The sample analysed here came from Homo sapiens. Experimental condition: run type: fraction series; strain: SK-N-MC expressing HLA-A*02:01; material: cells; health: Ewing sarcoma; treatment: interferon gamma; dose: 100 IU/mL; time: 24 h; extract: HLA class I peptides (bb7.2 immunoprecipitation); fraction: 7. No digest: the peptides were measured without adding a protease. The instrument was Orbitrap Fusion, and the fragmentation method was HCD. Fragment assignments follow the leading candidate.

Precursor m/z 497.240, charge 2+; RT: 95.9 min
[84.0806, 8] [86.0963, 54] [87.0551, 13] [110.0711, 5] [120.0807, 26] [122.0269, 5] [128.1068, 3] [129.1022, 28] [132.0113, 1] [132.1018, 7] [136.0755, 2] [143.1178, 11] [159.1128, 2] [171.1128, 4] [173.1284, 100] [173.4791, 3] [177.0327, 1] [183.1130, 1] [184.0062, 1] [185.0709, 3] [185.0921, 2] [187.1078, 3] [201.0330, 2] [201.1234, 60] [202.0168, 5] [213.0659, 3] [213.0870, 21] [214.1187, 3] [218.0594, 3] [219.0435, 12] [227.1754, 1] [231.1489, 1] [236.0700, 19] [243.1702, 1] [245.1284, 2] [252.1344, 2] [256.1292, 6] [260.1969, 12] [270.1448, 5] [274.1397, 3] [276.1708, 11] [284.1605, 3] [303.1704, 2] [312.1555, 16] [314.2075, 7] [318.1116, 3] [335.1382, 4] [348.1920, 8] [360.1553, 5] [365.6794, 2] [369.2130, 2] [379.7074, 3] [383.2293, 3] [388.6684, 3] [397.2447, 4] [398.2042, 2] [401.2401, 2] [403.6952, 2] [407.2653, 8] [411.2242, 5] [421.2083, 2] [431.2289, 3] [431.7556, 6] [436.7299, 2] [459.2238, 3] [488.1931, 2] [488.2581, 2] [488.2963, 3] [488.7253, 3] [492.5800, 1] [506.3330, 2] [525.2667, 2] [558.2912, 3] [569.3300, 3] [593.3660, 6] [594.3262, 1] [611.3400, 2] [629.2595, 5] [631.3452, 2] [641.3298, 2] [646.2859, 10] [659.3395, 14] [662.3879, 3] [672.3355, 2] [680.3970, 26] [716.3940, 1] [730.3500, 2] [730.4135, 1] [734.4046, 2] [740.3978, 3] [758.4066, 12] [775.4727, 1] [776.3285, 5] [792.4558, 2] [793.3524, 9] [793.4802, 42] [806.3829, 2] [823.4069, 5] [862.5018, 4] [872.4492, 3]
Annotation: 122.0269 -> y1 | 236.0700 -> y2 | 335.1382 -> y3 | 646.2859 -> y6 | 793.3524 -> y7 | 201.1234 -> b2 | 348.1920 -> b3 | 659.3395 -> b6 | 758.4066 -> b7 | 872.4492 -> b8 | 218.0594 -> y2-H2O | 219.0435 -> y2-NH3 | 318.1116 -> y3-NH3 | 629.2595 -> y6-NH3 | 776.3285 -> y7-NH3 | 183.1130 -> b2-H2O | 641.3298 -> b6-H2O | 740.3978 -> b7-H2O | 173.1284 -> a2 | 631.3452 -> a6 | 730.4135 -> a7 | 488.7253 -> prec-NH3++ | 185.0921 -> internal PD-CO | 213.0870 -> internal PD | 214.1187 -> internal VN | 245.1284 -> internal FP | 312.1555 -> internal PDV | 360.1553 -> internal FPD | 411.2242 -> internal PDVV | 459.2238 -> internal FPDV | 525.2667 -> internal PDVVN | 86.0963 -> immonium L/I | 87.0551 -> immonium N | 120.0807 -> immonium F
Sequences that fit:
- SLFPDVVNC, 99%
PTMs: none
Chemical formula: C44H68N10O14S
Matched intensity: 58%
Backbone bonds with an ion: 5 of 8
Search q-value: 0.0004
Taxon: Homo sapiens
Neutral mass: 992.465 Da
Order taken from the database: S1-L2, P4-V6
Further peaks fit a co-eluting peptide: SLLSSVFKL (2+, m/z 497.30): 132.1018 -> y1 | 260.1969 -> y2 | 314.2075 -> b3 | 401.2401 -> b4 | 407.2653 -> y3 | 506.3330 -> y4 | 593.3660 -> y5 | 680.3970 -> y6 | 734.4046 -> b7 | 793.4802 -> y7 | 862.5018 -> b8